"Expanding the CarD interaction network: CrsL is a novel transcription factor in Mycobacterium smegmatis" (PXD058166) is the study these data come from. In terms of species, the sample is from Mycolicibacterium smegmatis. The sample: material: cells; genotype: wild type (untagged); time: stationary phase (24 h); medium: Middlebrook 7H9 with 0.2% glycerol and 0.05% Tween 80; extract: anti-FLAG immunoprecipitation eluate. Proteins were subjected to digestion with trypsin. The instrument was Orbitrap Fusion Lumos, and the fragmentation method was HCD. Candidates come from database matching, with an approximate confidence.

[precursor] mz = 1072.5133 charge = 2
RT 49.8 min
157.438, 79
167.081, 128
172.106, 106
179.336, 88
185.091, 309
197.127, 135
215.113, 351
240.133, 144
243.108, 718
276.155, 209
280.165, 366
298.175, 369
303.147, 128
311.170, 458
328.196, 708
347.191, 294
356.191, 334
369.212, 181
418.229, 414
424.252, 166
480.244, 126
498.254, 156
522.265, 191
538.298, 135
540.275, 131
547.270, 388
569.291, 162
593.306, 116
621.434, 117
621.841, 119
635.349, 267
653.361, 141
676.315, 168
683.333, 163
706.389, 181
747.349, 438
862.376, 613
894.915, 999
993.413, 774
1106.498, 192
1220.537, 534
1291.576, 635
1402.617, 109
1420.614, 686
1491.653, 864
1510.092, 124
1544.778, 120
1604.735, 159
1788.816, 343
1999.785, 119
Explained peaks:
* 276.155 = y2 +EK
* 347.191 = y3 +A
* 418.229 = y4 +A
* 547.270 = y5 +E
* 676.315 = y6 +E
* 747.349 = y7 +A
* 862.376 = y8 +D
* 993.413 = y9 +M
* 1106.498 = y10 +L
* 1220.537 = y11 +N
* 1291.576 = y12 +A
* 1420.614 = y13 +E
* 1491.653 = y14 +A
* 1604.735 = y15 +L
* 1788.816 = y17 +PS
* 894.915 = y17^2+
* 356.191 = b5
* 540.275 = b7 +PS
* 653.361 = b8 +L
* 1402.617 = y13-H2O
* 522.265 = b7-H2O
* 635.349 = b8-H2O
* 706.389 = b9-H2O
* 328.196 = a5
* 167.081 = int. PS-H2O
* 185.091 = int. PS
* 243.108 = int. GGGA
* 280.165 = int. PSL-H2O
* 298.175 = int. PSL
* 369.212 = int. APSL
* 498.254 = int. PSLAE
* 569.291 = int. PSLAEA
Suggested sequence: LGGGAPSLAEANLMDAEEAAEK (99%)
Monoisotopic mass: 2143.0103 Da; Error: +0.8 ppm; Matched intensity: 81%; Cleavages seen: 15 of 21; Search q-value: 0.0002; Source protein: Acyltransferase family protein (MSMEG_6409, A0R634); Protein positions: 222-243; Order not shown by the fragments: L1-A5, P6-S7, E21-K22